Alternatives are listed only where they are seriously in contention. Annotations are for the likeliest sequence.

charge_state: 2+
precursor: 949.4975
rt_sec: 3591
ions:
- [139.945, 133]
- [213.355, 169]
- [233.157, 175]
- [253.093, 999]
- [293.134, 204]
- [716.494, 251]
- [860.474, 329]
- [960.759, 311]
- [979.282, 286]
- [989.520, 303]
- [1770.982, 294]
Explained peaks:
* 860.474 = y8
* 989.520 = y9
* 253.093 = b2
Suggested sequence: HDTSLELLESEGISVLR, weak
Neutral mass: 1896.980 Da

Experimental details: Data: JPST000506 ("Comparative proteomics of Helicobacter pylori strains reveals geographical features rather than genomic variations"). Experimental condition: organism: Helicobacter pylori. Proteins were digested with trypsin.